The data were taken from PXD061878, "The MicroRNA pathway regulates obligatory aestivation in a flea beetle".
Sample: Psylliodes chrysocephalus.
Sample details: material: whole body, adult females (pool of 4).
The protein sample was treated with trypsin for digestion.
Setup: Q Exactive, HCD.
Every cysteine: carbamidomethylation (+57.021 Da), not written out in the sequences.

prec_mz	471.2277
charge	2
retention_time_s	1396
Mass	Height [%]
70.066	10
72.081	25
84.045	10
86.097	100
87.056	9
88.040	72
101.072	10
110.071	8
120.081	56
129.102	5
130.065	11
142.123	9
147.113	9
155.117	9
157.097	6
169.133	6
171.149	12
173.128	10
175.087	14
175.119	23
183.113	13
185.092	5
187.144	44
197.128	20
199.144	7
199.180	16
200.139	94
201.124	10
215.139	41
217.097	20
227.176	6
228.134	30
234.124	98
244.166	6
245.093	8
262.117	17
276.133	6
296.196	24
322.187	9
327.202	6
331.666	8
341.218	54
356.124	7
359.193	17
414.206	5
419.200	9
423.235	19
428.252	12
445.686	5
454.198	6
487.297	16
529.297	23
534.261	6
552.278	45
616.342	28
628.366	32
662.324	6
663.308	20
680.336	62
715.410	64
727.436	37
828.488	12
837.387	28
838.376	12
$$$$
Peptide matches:
1. NFQETFR (99%)
Precursor mass error: +0.6 ppm; Cleavages seen: 6 of 6; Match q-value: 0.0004; Species: Psylliodes chrysocephalus; Measured neutral mass: 940.441 Da
Annotated peaks: 84.045: immonium E-H2O, 87.056: a1, 101.072: immonium Q, 120.081: immonium F, 175.119: y1, 234.124: a2, 245.093: b2-NH3, 262.117: b2, 322.187: y2, 331.666: y5-H2O++, 414.206: y6++, 423.235: y3, 534.261: y4-H2O, 552.278: y4, 662.324: y5-H2O, 663.308: y5-NH3, 680.336: y5
Likely also present: LTVVTSPPK (2+, m/z 471.29): 147.113: y1, 215.139: b2, 244.166: y2, 341.218: y3, 428.252: y4, 529.297: y5, 628.366: y6, 727.436: y7